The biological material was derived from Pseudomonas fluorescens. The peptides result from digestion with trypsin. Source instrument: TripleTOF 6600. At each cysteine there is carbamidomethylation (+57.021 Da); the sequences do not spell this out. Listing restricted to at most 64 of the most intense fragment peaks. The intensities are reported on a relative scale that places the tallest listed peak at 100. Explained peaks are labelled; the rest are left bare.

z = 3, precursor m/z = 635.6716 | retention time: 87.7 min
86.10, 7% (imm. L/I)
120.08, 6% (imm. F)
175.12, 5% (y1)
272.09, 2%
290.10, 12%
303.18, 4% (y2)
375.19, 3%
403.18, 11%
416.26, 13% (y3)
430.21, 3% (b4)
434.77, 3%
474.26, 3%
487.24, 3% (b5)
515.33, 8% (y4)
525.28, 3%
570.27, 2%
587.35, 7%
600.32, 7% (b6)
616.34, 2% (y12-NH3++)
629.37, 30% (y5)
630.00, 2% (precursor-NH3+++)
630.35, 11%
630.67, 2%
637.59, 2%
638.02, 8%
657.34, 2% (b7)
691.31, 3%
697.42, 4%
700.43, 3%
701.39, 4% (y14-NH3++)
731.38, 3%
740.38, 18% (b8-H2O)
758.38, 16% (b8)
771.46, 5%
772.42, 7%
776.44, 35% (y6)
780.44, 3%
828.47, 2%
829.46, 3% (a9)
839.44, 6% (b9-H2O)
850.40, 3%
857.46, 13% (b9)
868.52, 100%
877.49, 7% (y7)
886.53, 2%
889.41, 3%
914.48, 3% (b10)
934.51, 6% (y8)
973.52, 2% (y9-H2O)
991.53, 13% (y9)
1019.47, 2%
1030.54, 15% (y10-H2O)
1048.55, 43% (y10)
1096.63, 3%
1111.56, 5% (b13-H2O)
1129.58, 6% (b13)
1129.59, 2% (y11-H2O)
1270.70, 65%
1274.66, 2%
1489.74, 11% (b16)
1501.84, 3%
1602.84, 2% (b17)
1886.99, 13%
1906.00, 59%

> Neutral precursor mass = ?
1903.993 Da, where the mass equals 3 times (m/z − 1.00728).

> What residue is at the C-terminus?
R (arginine).

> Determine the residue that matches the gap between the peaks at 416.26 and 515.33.
The gap amounts to 99.07; the matching residue is valine (V) at residue mass 99.07.

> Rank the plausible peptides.
VGICGLGTVGGGTFNVLQR
Match confidence: almost certain
Close rivals: -